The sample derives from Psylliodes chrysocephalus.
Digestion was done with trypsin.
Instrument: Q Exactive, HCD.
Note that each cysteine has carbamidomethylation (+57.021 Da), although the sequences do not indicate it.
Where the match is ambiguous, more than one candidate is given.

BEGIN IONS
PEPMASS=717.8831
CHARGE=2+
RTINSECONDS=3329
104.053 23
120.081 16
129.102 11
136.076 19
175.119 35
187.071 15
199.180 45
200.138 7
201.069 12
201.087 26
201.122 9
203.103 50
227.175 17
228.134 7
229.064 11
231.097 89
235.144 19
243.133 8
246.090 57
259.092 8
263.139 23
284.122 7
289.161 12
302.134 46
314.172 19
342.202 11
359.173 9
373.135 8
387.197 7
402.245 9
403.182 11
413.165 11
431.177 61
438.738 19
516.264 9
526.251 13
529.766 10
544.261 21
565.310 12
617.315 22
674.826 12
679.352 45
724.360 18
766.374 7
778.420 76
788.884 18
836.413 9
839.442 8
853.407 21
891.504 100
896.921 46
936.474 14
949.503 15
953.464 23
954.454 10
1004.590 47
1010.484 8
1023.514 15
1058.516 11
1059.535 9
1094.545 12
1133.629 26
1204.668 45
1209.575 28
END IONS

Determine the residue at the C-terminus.
Arginine (R).

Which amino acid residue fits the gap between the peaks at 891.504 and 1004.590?
Subtraction gives 113.086, which matches the residue mass of leucine or isoleucine (L/I) (113.084).

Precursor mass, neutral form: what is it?
It comes to 1433.752 Da, via (m/z − 1.00728) × 2.

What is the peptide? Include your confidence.
- TEAEIIVNYLNR: 0.99

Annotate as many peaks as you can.
y(7)+ (891.504), b(2)+ (231.097), y(6)+ (778.420), b(4)+ (431.177), a(2)+ (203.103), y(8)+ (1004.590), b(3)+ (302.134), int II-CO (199.180), y(10)+ (1204.668), y(5)+ (679.352), y(1)+ (175.119), y(9)+ (1133.629), int EA (201.087), b(5)+ (544.261), int AEI (314.172), imm. Y (136.076), int II (227.175), b(5)-H2O+ (526.251), y(2)+ (289.161), y(4)+ (565.310), b(4)-H2O+ (413.165), a(4)+ (403.182), a(5)+ (516.264), y(3)+ (402.245), int EI (243.133), b(3)-H2O+ (284.122), int LN-CO (200.138), int LN (228.134)

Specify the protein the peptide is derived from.
non-specific serine/threonine protein kinase (PSYICH_LOCUS4557, A0A9P0CR31), residues 1867 to 1878.

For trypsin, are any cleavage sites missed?
Zero.

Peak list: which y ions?
y1, y2, y3, y4, y5, y6, y7, y8, y9 and y10.

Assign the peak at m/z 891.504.
m/z 891.504 is identified as y(7)+, representing the last 7 residues (IVNYLNR), charge 1+.